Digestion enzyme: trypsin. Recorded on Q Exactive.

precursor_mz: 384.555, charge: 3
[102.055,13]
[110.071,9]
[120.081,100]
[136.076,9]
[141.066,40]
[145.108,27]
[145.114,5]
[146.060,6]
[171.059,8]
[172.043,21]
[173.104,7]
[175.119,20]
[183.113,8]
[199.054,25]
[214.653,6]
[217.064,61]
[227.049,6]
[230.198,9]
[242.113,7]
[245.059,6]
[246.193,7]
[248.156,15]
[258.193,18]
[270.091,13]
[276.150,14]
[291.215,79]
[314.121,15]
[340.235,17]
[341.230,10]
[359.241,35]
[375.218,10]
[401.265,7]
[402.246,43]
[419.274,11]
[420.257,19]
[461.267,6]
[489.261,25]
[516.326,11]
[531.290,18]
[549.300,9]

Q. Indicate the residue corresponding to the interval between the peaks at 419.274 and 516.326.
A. The two peaks differ by 97.052; this matches proline (P), residue mass 97.053.

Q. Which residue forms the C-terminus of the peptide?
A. K = lysine.

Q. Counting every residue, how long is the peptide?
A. A total of 7 residues.

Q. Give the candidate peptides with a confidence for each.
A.
1. [iTRAQ4plex]-MVNFPQK[iTRAQ4plex], probability 95%

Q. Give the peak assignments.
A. imm F at 120.081, whole tag at 145.108, a1 at 248.156, b1 at 276.150, y1 at 291.215, b2 at 375.218, y2-H2O at 401.265, y2-NH3 at 402.246, y2 at 419.274, a3 at 461.267, b3 at 489.261, y3 at 516.326

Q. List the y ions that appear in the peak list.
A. y1, y2 and y3.